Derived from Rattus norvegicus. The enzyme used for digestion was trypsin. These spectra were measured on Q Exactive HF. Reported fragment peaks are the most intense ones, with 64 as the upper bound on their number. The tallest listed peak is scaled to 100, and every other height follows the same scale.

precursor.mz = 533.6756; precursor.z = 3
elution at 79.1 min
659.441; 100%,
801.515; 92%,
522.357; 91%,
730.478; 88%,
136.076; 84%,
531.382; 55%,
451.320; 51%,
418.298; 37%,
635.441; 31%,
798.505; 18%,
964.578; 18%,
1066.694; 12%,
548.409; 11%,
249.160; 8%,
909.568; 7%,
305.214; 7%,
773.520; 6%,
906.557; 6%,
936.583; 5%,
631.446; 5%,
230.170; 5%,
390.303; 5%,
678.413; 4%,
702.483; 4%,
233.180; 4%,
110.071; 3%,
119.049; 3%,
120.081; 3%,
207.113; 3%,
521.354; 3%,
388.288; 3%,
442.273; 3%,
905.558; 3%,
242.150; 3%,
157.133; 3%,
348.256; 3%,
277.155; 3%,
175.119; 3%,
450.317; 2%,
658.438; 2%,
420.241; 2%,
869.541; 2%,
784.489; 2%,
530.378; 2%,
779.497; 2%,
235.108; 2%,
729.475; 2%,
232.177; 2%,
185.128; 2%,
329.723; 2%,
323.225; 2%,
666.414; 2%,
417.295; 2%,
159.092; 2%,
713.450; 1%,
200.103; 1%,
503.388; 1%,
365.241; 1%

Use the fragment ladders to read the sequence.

With m/z 533.6756 and charge 3+, the precursor has a neutral mass of 1598.005 Da.

For the y series, read from the C-terminus and start from water plus a proton (19.018):
y1 451.320: +432.302 = K(+304.21)
y2 522.357: +71.037 = A
y3 635.441: +113.084 = L/I
y4 798.505: +163.064 = Y
y5 869.541: +71.036 = A
MH+ exceeds the last y ion by 729.47, corresponding to an unresolved gap

Series: b; read from: N-terminus; start: a proton (1.007):
b1 418.298: +417.291 = L/I with the terminal +304.21
b2 531.382: +113.084 = L/I
b3 659.441: +128.059 = Q
b4 730.478: +71.037 = A
b5 801.515: +71.037 = A
b6 964.578: +163.063 = Y
Subtract the last b ion from the whole peptide (MH+, less water): 616.42 = an unresolved gap

For the matched peptide, [TMTpro]-LLQAAYLAK[TMTpro], the calculated mass is 1598.005 Da. The masses do not tell L from I, so that choice is not read from the ladders.

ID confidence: 0.99
Marked peaks: imm. Y (136.076); int(LA-28) (157.133); int(LA) (185.128); int(QA) (200.103); int(AY-28) (207.113); int(AY) (235.108); int(LQ) (242.150); int(YL-28) (249.160); int(YL) (277.155); whole tag (305.214); a1 (390.303); b1 (418.298); y1 (451.320); a2 (503.388); y2 (522.357); b2 (531.382); a3 (631.446); y3 (635.441); b3 (659.441); a4 (702.483); b4-17 (713.450); b4 (730.478); a5 (773.520); b5-17 (784.489); y4 (798.505); b5 (801.515); y5 (869.541); a6 (936.583); b6 (964.578)